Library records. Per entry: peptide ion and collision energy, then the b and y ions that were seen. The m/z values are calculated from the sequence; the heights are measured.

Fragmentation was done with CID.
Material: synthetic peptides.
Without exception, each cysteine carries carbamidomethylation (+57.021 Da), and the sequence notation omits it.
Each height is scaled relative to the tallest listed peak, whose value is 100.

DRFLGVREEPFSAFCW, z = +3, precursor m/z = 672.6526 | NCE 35
205.10	3	y1
210.11	1	b3^2+
272.14	1	b2
295.16	1	b5^2+
365.13	11	y2
419.20	1	b3
422.74	1	b7^2+
487.26	1	b8^2+
512.20	6	y3
532.29	1	b4
551.79	12	b9^2+
583.23	2	y4
589.31	1	b5
600.31	1	b10^2+
664.79	1	y10^2+
688.38	1	b6
714.32	1	y11^2+
717.36	4	b12^2+
742.84	1	y12^2+
752.88	27	b13^2+
799.38	1	y13^2+
817.33	1	y6
826.41	56	b14^2+
844.48	1	b7
872.91	1	y14^2+
906.43	100	b15^2+
914.39	2	y7
950.96	1	y15^2+
973.52	1	b8
1043.43	1	y8
1102.56	1	b9
1172.47	1	y9
1199.62	1	b10

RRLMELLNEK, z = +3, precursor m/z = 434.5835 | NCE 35
147.11	11	y1
157.11	2	b2^2+
213.65	1	b3^2+
252.14	1	y4^2+
276.16	4	y2
279.17	1	b4^2+
313.21	3	b2
343.69	20	b5^2+
373.21	3	y6^2+
390.20	6	y3
400.23	16	b6^2+
426.29	5	b3
456.78	25	b7^2+
495.27	1	y8^2+
503.28	8	y4
513.80	55	b8^2+
557.33	1	b4
573.32	1	y9^2+
578.32	100	b9^2+
616.37	8	y5
686.38	1	b5
745.41	2	y6
799.46	1	b6
876.45	1	y7
912.54	1	b7
989.53	1	y8
1026.59	1	b8

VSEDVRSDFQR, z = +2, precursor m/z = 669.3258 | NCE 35
187.11	1	b2
303.18	1	y2
316.15	1	b3
387.19	1	b7^2+
404.71	3	y6^2+
431.18	2	b4
450.25	44	y3
454.24	100	y7^2+
511.75	11	y8^2+
518.24	1	b9^2+
530.25	1	b5
565.27	2	y4
576.28	2	y9^2+
582.27	1	b10^2+
619.79	2	y10^2+
652.30	12	y5
686.35	3	b6
773.38	1	b7
808.41	1	y6
888.41	43	b8
907.47	1	y7
1022.50	1	y8
1035.47	2	b9
1151.54	1	y9
1163.53	7	b10
1238.58	1	y10

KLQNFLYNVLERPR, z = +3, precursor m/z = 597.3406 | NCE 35
175.12	1	y1
214.64	5	y3^2+
242.19	3	b2
272.17	3	y2
279.16	1	y4^2+
316.18	1	b5^2+
335.70	2	y5^2+
370.24	1	b3
385.24	1	y6^2+
428.27	4	y3
442.26	4	y7^2+
454.26	1	b7^2+
484.29	1	b4
511.28	6	b8^2+
523.79	12	y8^2+
557.32	3	y4
560.81	2	b9^2+
580.33	18	y9^2+
617.35	1	b10^2+
631.36	2	b5
653.87	17	y10^2+
670.40	4	y5
681.87	1	b11^2+
710.89	29	y11^2+
744.44	4	b6
759.92	4	b12^2+
769.47	1	y6
774.92	81	y12^2+
808.45	2	b13^2+
831.46	100	y13^2+
883.51	1	y7
907.50	2	b7
1021.55	2	b8
1046.57	1	y8
1120.61	1	b9
1159.66	1	y9
1233.70	1	b10
1306.73	1	y10
1362.74	2	b11
1420.77	1	y11

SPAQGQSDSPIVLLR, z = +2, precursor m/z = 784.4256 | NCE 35
256.13	5	b3
288.20	9	y2
384.19	24	b4
401.29	34	y3
441.21	5	b5
456.78	1	y8^2+
500.30	17	y9^2+
500.36	17	y4
564.32	2	y10^2+
569.27	17	b6
592.84	1	y11^2+
613.44	5	y5
656.30	7	b7
656.86	25	y12^2+
692.38	22	y13^2+
710.49	37	y6
740.91	23	y14^2+
771.33	27	b8
797.52	55	y7
858.36	9	b9
912.55	40	y8
955.41	1	b10
999.58	91	y9
1068.50	10	b11
1127.64	29	y10
1167.56	26	b12
1184.66	100	y11
1280.65	10	b13
1312.72	10	y12
1383.76	10	y13
1393.73	13	b14

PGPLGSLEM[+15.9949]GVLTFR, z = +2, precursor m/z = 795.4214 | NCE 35
252.13	4	b3
322.19	7	y2
365.22	12	b4
420.23	1	y7^2+
422.24	15	b5
423.24	28	y3
484.75	1	y8^2+
509.27	6	b6
536.32	40	y4
541.29	1	y9^2+
584.81	1	y10^2+
613.32	1	y11^2+
622.36	10	b7
635.39	5	y5
669.86	1	y12^2+
692.41	33	y6
718.38	100	y13^2+
746.90	34	y14^2+
751.40	23	b8
839.44	32	y7
898.43	6	b9
955.46	2	b10
968.49	50	y8
1054.52	23	b11
1081.57	33	y9
1167.61	24	b12
1168.60	40	y10
1225.62	68	y11
1268.66	7	b13
1338.71	7	y12
1415.72	6	b14
1435.76	3	y13
1492.78	2	y14

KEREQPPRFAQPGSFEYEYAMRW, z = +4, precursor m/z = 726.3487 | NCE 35
205.10	2	y1
256.80	1	b6^3+
258.14	1	b2
272.15	1	b4^2+
282.14	1	y4^2+
289.16	1	b7^3+
336.18	1	b5^2+
341.19	1	b8^3+
361.20	15	y2
363.67	1	y5^2+
384.70	1	b6^2+
390.21	2	b9^3+
414.25	1	b3
428.19	2	y6^2+
433.23	1	b7^2+
456.58	3	b11^3+
492.24	22	y3
507.94	6	b13^3+
509.73	11	y7^2+
511.28	3	b8^2+
543.29	5	b4
563.28	20	y4
574.25	5	y8^2+
585.97	7	b15^3+
620.33	10	b10^2+
628.98	62	b16^3+
647.78	8	y9^2+
671.35	44	b5
683.34	97	b17^3+
684.36	85	b11^2+
691.30	6	y10^2+
712.33	10	y17^3+
726.34	1	y5
726.35	1	b18^3+
732.89	1	b12^2+
744.68	2	y18^3+
761.40	13	b13^2+
768.33	5	y12^2+
768.40	5	b6
780.71	37	b19^3+
787.37	2	y19^3+
804.39	100	b20^3+
804.92	100	b14^2+
830.38	15	y20^3+
832.36	1	y13^2+
855.38	17	y6
865.45	3	b7
867.88	2	y14^2+
878.45	20	b15^2+
882.42	3	y21^3+
925.43	6	y22^3+
942.97	66	b16^2+
1018.45	16	y7
1019.47	9	y16^2+
1021.55	2	b8
1024.50	16	b17^2+
1089.02	8	b18^2+
1116.52	1	y18^2+
1147.49	3	y8
1168.62	1	b9
1170.56	1	b19^2+
1180.55	1	y19^2+
1206.07	1	b20^2+
1239.66	1	b10
1271.59	1	b21^2+
1294.56	1	y9
1349.65	1	b22^2+
1367.72	1	b11
1381.59	1	y10
1387.64	1	y22^2+
1464.77	1	b12
1535.66	1	y12

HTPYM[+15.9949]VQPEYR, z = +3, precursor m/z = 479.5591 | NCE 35
175.12	2	y1
234.12	1	y3^2+
239.11	1	b2
250.12	1	b4^2+
282.64	18	y4^2+
323.64	32	b5^2+
336.17	1	b3
338.18	5	y2
346.67	4	y5^2+
373.17	34	b6^2+
396.21	6	y6^2+
437.20	44	b7^2+
467.22	19	y3
485.73	1	b8^2+
499.23	7	b4
551.26	2	y8^2+
564.28	100	y4
599.78	1	y9^2+
631.78	2	b10^2+
646.27	42	b5
650.31	1	y10^2+
692.34	10	y5
745.33	6	b6
791.40	6	y6
873.39	6	b7
938.44	1	y7
1099.49	1	b9

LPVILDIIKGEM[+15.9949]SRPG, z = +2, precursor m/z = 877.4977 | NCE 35
310.21	12	b3
329.19	2	y3
416.23	3	y4
423.30	17	b4
439.21	1	y8^2+
503.34	1	b9^2+
536.38	11	b5
552.30	2	y10^2+
563.26	11	y5
596.37	1	b11^2+
609.81	1	y11^2+
651.41	44	b6
666.35	8	y12^2+
692.30	11	y6
713.40	2	b13^2+
722.90	19	y13^2+
749.32	100	y7
764.49	49	b7
772.43	9	y14^2+
791.46	63	b14^2+
820.96	17	y15^2+
839.98	13	b15^2+
877.42	1	y8
877.58	1	b8
990.50	42	y9
1005.67	13	b9
1062.69	8	b10
1103.59	31	y10
1191.73	11	b11
1218.61	35	y11
1331.70	23	y12
1338.77	3	b12
1425.80	2	b13
1444.78	7	y13
1543.85	2	y14
1581.90	1	b14
1640.90	1	y15

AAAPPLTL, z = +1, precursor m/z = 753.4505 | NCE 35
233.15	1	y2
311.17	1	b4
346.23	1	y3
408.22	1	b5
443.29	1	y4
521.31	11	b6
540.34	100	y5
611.38	18	y6
622.36	35	b7
682.41	1	y7

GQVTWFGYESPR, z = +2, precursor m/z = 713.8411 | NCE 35
272.17	12	y2
285.16	12	b3
359.20	35	y3
386.20	12	b4
428.20	1	y7^2+
488.25	20	y4
521.24	4	y8^2+
571.77	2	y9^2+
572.28	21	b5
621.30	18	y10^2+
651.31	19	y5
685.33	11	y11^2+
708.33	44	y6
719.35	1	b6
776.37	8	b7
855.40	100	y7
939.44	13	b8
1041.48	49	y8
1068.48	30	b9
1142.53	69	y9
1155.51	16	b10
1241.59	22	y10
1252.56	1	b11